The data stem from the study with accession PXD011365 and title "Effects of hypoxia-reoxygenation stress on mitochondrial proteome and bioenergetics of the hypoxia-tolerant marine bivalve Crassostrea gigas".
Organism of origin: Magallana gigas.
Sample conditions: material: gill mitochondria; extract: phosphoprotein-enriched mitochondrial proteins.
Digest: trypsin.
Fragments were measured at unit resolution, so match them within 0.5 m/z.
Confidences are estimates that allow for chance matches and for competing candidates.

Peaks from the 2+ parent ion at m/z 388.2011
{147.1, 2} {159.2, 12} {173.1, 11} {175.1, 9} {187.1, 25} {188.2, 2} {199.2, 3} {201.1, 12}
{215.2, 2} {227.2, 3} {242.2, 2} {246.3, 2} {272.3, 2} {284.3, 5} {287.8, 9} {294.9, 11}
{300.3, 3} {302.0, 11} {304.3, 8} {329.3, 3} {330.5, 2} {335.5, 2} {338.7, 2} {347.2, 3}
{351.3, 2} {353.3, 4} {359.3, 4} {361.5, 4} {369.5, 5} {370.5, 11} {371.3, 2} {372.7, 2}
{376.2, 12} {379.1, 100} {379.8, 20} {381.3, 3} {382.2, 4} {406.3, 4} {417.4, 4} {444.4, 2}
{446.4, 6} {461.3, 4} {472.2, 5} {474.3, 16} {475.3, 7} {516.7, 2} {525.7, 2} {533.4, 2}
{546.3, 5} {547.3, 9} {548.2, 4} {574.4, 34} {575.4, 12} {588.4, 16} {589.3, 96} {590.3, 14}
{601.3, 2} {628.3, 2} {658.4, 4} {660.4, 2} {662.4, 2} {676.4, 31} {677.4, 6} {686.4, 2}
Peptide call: VSDGIER - 0.99
Modifications: none
Monoisotopic mass: 774.3872 Da
Share of listed intensity explained: 55%
Backbone bonds with an ion: 6 of 6
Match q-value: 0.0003
Observed mass: 774.388 Da
Order not shown by the fragments: none
Identified fragments: 159.2 -> a2; 175.1 -> y1; 187.1 -> b2; 304.3 -> y2; 359.3 -> b4; 379.1 -> parent-H2O++; 417.4 -> y3; 474.3 -> y4; 475.3 -> y4 13C; 589.3 -> y5; 590.3 -> y5 13C; 601.3 -> b6; 658.4 -> y6-H2O; 676.4 -> y6; 677.4 -> y6 13C